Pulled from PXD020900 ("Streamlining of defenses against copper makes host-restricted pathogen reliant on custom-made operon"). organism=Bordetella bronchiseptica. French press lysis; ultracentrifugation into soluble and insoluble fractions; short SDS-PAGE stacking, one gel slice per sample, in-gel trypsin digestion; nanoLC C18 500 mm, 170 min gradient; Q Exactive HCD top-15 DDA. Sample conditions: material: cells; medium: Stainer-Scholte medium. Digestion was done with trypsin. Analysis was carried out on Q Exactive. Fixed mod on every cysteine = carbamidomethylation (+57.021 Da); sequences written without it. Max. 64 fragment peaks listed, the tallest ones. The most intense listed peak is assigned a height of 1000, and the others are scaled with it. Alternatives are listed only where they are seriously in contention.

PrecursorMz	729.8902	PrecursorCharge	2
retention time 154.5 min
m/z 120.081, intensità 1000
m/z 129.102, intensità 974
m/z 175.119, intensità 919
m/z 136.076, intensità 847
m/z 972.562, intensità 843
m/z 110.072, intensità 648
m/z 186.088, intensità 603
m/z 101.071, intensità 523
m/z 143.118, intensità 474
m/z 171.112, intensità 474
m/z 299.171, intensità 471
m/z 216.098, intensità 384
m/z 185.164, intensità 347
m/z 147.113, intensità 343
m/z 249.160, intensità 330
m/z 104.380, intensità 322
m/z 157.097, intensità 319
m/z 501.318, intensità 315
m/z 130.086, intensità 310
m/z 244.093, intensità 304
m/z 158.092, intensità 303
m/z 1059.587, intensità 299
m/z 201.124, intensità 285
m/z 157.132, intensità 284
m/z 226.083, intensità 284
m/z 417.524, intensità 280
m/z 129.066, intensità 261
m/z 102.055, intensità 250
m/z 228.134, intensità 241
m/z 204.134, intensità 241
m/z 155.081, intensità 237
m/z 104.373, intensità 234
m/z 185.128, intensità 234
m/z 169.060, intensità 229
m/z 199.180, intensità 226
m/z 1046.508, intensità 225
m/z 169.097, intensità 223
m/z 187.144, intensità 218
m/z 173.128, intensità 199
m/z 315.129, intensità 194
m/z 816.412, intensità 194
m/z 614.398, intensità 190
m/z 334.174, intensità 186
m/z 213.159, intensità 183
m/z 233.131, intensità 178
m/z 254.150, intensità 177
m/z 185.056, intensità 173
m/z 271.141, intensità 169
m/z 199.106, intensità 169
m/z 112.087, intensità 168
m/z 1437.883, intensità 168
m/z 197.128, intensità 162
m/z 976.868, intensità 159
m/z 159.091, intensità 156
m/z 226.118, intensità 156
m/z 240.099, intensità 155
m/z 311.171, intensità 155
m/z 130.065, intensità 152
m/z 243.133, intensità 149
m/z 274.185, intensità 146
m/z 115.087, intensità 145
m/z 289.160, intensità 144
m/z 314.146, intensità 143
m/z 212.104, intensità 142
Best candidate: GVNESPNFILVNR (confidence 99%)
Modified residues: none
Elemental formula: C64H103N19O20
Bonds covered: 8 of 12
Protein's organism: Bordetella bronchiseptica
Measured neutral mass: 1457.766 Da
Order taken from the database: G1-V2, P6-F8, L10-V11
Fragment annotation: 102.055 -> Imm-E, 112.087 -> Imm-R-NH3, 120.081 -> Imm-F, 129.102 -> a2, 157.097 -> b2, 158.092 -> y1-NH3, 175.119 -> y1, 271.141 -> b3, 289.160 -> y2, 501.318 -> y4, 614.398 -> y5, 972.562 -> y8, 1059.587 -> y9